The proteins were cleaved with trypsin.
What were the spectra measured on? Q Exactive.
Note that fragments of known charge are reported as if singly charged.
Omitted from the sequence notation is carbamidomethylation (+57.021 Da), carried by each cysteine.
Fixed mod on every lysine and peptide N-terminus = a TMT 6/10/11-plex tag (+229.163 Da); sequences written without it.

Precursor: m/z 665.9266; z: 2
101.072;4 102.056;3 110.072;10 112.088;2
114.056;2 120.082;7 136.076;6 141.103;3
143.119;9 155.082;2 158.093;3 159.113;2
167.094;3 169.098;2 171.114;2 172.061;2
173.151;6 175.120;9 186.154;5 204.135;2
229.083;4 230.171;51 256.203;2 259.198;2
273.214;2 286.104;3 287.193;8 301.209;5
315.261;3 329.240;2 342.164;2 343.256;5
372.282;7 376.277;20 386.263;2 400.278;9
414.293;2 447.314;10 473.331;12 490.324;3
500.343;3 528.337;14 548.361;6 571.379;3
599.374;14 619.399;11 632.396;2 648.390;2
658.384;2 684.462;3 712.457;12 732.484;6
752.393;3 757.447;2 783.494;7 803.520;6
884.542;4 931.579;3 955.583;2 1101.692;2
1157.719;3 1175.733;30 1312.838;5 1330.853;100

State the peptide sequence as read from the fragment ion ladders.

Precursor neutral mass is 1329.839 Da (m/z 665.9266, charge state 2+).

y ladder, starting at 19.018 for water plus a proton, read from the C-terminus:
y1 376.277: +357.259 = K(+229.16)
y2 447.314: +71.037 = A
y3 548.361: +101.047 = T
y4 619.399: +71.038 = A
y5 732.484: +113.085 = L/I
y6 803.520: +71.036 = A
y7 931.579: +128.059 = Q
What is left from the last y ion to MH+: 399.27 = a gap that fits A + V, or G + L/I, after taking off the terminal +229.16 (order open)

In the b series, reading runs from the N-terminus and begins at a proton (1.007):
b1 287.193: +286.186 = G with the terminal +229.16
b2 400.278: +113.085 = L/I
b3 528.337: +128.059 = Q
b4 599.374: +71.037 = A
b5 712.457: +113.083 = L/I
b6 783.494: +71.037 = A
b7 884.542: +101.048 = T
b8 955.583: +71.041 = A
The gap from the last b ion to the whole peptide (MH+, less water) is 357.25, which corresponds to K(+229.16)

The spectrum matches GLQAIATAK, whose calculated mass is 1329.839 Da. The mass differences alone cannot distinguish L from I.

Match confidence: very strong
What each peak is:
imm. Q 101.072
intact tag 230.171
a1 259.198
b1 287.193
a2 372.282
y1 376.277
b2 400.278
y2 447.314
a3 500.343
b3 528.337
y3 548.361
a4 571.379
b4 599.374
y4 619.399
a5 684.462
b5 712.457
y5 732.484
b6 783.494
y6 803.520
b7 884.542
y7 931.579
b8 955.583
prec 1330.853